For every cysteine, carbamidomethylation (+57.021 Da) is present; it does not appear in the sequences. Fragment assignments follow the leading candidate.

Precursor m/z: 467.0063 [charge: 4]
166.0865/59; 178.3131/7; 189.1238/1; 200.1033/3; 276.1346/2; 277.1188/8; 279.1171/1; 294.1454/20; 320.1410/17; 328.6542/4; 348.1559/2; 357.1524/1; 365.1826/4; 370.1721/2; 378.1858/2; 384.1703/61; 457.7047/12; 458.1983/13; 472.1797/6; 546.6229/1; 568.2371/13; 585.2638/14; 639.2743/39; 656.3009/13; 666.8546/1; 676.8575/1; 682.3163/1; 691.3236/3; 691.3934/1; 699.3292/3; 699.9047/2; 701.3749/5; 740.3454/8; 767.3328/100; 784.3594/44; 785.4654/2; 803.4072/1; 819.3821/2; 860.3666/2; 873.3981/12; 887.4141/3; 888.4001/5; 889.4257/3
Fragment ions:
y11²⁺ 666.8546
b2 +FE 277.1188
c2 +FE 294.1454
c11²⁺ 676.8575
c13³⁺ +RE 546.6229
Putative IDs:
1. FEKKSLEDKTERELL (more likely than not)
Neutral mass: 1863.996 Da

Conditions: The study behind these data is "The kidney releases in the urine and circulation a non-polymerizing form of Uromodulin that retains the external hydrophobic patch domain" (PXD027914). Species of origin: Homo sapiens. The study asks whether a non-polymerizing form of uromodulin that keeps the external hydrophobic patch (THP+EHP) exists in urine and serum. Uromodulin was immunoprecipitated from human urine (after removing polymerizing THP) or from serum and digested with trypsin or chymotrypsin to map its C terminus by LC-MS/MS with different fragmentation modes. Conditions of this sample: method: Orbitrap Fusion Lumos, chymotrypsin digest, EThcD. Digestion was done with chymotrypsin. Frag. method: EThcD.